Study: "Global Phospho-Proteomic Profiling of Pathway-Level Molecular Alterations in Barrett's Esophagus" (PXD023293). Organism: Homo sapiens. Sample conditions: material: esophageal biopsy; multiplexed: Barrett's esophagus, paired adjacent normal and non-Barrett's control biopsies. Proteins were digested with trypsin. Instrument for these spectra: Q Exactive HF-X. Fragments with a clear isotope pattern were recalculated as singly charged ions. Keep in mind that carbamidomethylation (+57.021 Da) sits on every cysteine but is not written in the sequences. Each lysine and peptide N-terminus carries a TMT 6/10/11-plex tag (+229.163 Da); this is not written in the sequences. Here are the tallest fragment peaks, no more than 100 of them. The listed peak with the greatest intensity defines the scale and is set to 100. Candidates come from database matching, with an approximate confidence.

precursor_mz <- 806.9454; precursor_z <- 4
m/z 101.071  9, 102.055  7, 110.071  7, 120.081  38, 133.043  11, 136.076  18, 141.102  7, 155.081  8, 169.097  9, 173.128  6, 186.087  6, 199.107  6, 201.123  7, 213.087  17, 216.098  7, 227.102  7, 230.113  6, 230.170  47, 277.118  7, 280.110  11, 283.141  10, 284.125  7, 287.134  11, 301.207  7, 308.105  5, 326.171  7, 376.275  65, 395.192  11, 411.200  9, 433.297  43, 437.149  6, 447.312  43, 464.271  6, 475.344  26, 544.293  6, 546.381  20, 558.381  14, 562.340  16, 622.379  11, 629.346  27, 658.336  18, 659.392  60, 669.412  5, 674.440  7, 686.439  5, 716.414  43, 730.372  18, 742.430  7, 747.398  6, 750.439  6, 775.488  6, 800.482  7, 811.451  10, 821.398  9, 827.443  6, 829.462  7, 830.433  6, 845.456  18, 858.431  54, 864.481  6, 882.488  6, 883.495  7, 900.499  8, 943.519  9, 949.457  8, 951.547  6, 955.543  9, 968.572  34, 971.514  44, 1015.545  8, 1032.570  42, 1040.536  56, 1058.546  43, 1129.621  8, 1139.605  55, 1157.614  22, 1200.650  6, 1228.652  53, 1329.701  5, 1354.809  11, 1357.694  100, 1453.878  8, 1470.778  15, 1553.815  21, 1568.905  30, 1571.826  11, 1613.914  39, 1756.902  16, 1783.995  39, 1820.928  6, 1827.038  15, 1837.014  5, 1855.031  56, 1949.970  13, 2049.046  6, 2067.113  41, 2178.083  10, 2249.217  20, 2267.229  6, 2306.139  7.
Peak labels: y1 = 376.275, y4 = 659.392, b14 = 1855.031, cleaved tag = 230.170, y5 = 716.414, y2 = 433.297, b16 = 2067.113, b13 = 1783.995, b11 = 1568.905, b4 = 629.346, b18-18 = 2249.217, y6 = 845.456, y3 = 562.340, a14 = 1827.038, b9 = 1354.809, internal TNA = 287.134, b6-18 = 811.451, internal NAP = 283.141, b10 = 1453.878, b7 = 900.499, b5 = 742.430, b6 = 829.462, internal PDL = 326.171, internal APD = 284.125, b13-18(2+) = 883.495, b1 = 301.207, immonium E = 102.055, b18 = 2267.229, y6-18 = 827.443, b7-18 = 882.488, b14-18 = 1837.014, internal PKVD = 669.412
Matches:
#1 ANVDISAPKVDTNAPDLSLEGPEGK	very high
Modified residues: only the fixed ones
Chemical formula: C132[13C]12H237N32[15N]3O47
Calculated mass: 3223.7545 Da
Error: -0.6 ppm
Intensity explained: 36%
From protein: Neuroblast differentiation-associated protein AHNAK (AHNAK, Q09666)
Residues: 1025-1049
Organism: Homo sapiens